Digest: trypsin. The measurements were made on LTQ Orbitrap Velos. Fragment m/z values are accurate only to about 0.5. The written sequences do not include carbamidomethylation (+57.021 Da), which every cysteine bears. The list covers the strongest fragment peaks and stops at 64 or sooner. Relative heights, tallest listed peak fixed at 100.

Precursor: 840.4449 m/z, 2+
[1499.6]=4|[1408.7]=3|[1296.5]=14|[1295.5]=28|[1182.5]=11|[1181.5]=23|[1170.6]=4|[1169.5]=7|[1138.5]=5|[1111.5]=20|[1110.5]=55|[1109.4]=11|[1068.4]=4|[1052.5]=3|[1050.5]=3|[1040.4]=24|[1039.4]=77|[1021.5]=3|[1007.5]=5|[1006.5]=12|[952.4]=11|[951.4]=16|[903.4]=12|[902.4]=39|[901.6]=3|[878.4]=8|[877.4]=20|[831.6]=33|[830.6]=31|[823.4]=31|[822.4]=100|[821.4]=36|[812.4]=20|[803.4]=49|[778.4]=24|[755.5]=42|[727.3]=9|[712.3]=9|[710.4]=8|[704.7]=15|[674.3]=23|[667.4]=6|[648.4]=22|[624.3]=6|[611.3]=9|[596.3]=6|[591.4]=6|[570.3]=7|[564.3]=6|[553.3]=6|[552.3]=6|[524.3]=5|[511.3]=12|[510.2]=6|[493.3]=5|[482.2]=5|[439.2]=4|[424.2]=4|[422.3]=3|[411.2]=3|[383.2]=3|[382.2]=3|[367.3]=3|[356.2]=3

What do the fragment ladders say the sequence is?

Converting the precursor at m/z 840.4449 (2+) to neutral mass gives 1678.875 Da.

Take water plus a proton (19.018) as the start and read the y series from the C-terminus:
y 424.2: +405.2 = a gap, not read here
y 511.3: +87.1 = S
y 674.3: +163.0 = Y
y 803.4: +129.1 = E
y 902.4: +99.0 = V
y 1039.4: +137.0 = H
y 1110.5: +71.1 = A
y 1181.5: +71.0 = A
y 1295.5: +114.0 = N
y 1408.7: +113.2 = L/I
Subtract the last y ion from the whole peptide (MH+): 271.2 = a gap that may be D + R (this step gives no order)

b series, N-terminal residue first, counted from a proton (1.007):
b 570.3: +569.3 = a gap, not read here
b 778.4: +208.1 = a gap that may be A + H (this step gives no order)
b 877.4: +99.0 = V
b 1006.5: +129.1 = E
b 1169.5: +163.0 = Y
b 1499.6: +330.1 = a gap, not read here
Going from the last b ion to the whole peptide (MH+ minus water): 162.3 = a gap, not read here

From b 1499.6, y 424.2 and the neutral mass: 242.9 = a gap that may be D + K/Q, or E + N, or G + W, or R + S (this step gives no order)

Result: [gap 271.2]LNAAHVEYS[gap 242.9][gap 162.3], incomplete where a mass is shown. Leu and Ile weigh the same, so both are written L.

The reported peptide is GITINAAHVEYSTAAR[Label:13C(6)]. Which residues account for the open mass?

The gap of 271.2 is GIT, calculated 271.153.
The gap of 242.9 is TAA, calculated 243.122.
The gap of 162.3 is R[Label:13C(6)], calculated 162.121.
Total: 1678.873 Da calculated, 1678.875 Da from the precursor.

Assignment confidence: near certain
Matched peaks:
367.3	b4-H2O
424.2	y4
439.2	b9^2
482.2	b5-NH3
493.3	y5-H2O
511.3	y5
552.3	b6-H2O
553.3	b6-NH3
570.3	b6
591.4	y11^2
624.3	b7-NH3
648.4	y12^2
674.3	y6
704.7	y13^2
755.5	y14^2
778.4	b8
803.4	y7
831.6	precursor-H2O^2
877.4	b9
878.4	b9 13C
902.4	y8
903.4	y8 13C
1006.5	b10
1007.5	b10 13C
1021.5	y9-H2O
1039.4	y9
1040.4	y9 13C
1110.5	y10
1111.5	y10 13C
1169.5	b11
1170.6	b11 13C
1181.5	y11
1182.5	y11 13C
1295.5	y12
1296.5	y12 13C
1408.7	y13
1499.6	b15